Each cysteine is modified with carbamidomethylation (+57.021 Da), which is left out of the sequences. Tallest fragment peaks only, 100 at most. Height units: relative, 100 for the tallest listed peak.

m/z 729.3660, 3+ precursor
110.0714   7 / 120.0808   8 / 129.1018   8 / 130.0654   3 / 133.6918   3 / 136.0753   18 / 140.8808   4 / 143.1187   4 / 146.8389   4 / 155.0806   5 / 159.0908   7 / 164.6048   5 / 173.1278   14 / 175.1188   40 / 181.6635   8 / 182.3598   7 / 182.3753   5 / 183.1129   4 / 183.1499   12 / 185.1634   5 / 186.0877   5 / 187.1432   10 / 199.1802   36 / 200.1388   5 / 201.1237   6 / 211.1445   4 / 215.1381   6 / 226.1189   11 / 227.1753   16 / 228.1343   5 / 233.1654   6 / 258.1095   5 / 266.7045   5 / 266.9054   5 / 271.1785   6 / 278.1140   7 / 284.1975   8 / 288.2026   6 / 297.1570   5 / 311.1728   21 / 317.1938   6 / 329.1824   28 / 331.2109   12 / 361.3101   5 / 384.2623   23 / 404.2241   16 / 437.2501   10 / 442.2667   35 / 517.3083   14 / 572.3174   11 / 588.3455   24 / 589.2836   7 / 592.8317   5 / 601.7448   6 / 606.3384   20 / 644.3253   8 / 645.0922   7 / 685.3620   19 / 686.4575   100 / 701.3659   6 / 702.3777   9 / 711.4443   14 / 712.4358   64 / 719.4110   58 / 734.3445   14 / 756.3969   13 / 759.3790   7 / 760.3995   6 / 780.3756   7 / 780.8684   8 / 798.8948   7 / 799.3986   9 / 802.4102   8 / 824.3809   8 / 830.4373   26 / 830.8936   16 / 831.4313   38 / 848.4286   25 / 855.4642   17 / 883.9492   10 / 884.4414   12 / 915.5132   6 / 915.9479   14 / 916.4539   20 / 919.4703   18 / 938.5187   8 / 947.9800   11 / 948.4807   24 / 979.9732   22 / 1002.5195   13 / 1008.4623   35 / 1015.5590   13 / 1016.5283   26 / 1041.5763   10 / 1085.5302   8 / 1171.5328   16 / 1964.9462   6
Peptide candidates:
1) IHNVAALPGAAYCEMALSAAR | firm, 98%
Modifications: only the fixed ones
Formula: C94H152N28O28S2
Error: -0.5 ppm
Intensity explained: 25%
Bonds covered: 12 of 20
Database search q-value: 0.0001
Protein: Phthioceranic/hydroxyphthioceranic acid synthase (pks2, P9WQE9)
Location: 949-969
Species: Mycobacterium tuberculosis
Residues whose order the peaks leave open: I1-A6, P8-G9
Labelled peaks: y(1) 175.12, y(3) 317.19, y(4) 404.22, y(5) 517.31, y(6) 588.35, y(8) 848.43, y(9) 1008.46, y(10) 1171.53, b(6) 606.34, b(7) 719.41, b(9)^2 437.25, b(11) 1015.56, b(14)^2 734.34, y(7)-H2O 701.37, internal-PGA 226.12, internal-PGAA 297.16, H immonium 110.07, Y immonium 136.08
Likely also present: LLGAGITSDAFHM(ox)VAPAADGVR/3 at m/z 729.04, with b(2) 227.18, b(3) 284.20, y(3) 331.21, y(7) 685.36, y(8) 756.40, y(9) 855.46

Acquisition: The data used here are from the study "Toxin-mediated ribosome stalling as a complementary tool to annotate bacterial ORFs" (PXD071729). In terms of species, the sample is from Mycobacterium tuberculosis H37Rv. The digestion used trypsin. Measurements were performed with Orbitrap Eclipse as the instrument.